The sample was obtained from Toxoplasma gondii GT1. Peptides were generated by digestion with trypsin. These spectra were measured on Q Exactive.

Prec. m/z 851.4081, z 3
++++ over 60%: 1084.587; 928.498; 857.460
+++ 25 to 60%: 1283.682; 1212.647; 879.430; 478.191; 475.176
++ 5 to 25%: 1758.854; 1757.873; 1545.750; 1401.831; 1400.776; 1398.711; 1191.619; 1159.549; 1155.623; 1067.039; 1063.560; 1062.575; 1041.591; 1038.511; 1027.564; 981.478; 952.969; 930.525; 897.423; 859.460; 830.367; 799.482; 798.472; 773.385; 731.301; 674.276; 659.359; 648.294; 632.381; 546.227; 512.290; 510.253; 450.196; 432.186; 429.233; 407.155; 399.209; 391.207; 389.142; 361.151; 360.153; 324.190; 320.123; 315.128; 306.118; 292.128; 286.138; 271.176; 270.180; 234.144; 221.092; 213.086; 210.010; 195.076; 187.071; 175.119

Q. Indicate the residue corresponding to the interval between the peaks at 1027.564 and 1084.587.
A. The separation is 57.023, consistent with glycine (G) at residue mass 57.021.

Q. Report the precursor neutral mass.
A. 2551.202 Da, i.e. (m/z − 1.00728) × 3.

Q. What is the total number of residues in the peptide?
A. A total of 25 residues.

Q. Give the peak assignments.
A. y1 at 175.119; y3 at 399.209; y4 at 512.290; y5 at 659.359; y7 at 857.460; y7++ at 429.233; y8 at 928.498; y9 at 1027.564; y10 at 1084.587; y11 at 1155.623; y12 at 1212.647; y13 at 1283.682; y14 at 1398.711; y15++ at 773.385; y17 at 1757.873; y17++ at 879.430; y18++ at 952.969; y19++ at 981.478; b2 at 187.071; b4 at 407.155; b5 at 478.191; b7 at 648.294; b4-H2O at 389.142; a5 at 450.196; internal PD at 213.086; internal YG at 221.092; internal AYG at 292.128; internal DAGA at 315.128; internal FPD at 360.153

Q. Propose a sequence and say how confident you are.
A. DAYGALGFPDFDAGAGVAPTFISHR
Probability: 0.99

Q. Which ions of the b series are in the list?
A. b2, b4, b5 and b7.

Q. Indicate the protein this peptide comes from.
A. Regulator of chromosome condensation RCC1 (TGGT1_213900, S7UNK6), residues 464 to 488.

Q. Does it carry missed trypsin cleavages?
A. No, none.